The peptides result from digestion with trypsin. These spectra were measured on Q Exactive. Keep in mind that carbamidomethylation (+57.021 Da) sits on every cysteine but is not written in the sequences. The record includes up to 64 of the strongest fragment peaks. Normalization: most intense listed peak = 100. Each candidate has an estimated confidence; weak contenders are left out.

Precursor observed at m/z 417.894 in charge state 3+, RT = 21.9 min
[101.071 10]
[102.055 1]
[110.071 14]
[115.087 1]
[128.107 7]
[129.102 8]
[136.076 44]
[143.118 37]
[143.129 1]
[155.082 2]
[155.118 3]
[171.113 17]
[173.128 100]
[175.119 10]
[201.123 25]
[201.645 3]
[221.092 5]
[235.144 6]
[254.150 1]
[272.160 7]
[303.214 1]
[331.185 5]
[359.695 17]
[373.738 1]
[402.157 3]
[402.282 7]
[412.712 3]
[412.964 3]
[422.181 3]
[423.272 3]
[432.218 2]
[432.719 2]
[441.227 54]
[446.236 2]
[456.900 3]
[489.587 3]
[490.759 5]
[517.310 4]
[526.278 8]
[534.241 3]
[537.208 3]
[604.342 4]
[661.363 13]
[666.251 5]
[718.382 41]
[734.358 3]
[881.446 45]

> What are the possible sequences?
TVAVYGGSDVKR
Probability: 0.99

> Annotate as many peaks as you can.
y1 at 175.119 | y2 at 303.214 | y3 at 402.282 | y3 2+ at 201.645 | y4 at 517.310 | y5 at 604.342 | y6 at 661.363 | y6 2+ at 331.185 | y7 at 718.382 | y7 2+ at 359.695 | y8 at 881.446 | y8 2+ at 441.227 | y9 2+ at 490.759 | y10 2+ at 526.278 | b2 at 201.123 | b3 at 272.160 | y8-H2O 2+ at 432.218 | y8-NH3 2+ at 432.719 | b3-H2O at 254.150 | a2 at 173.128 | int VA-CO at 143.118 | int VA at 171.113 | int YG at 221.092 | immonium Y at 136.076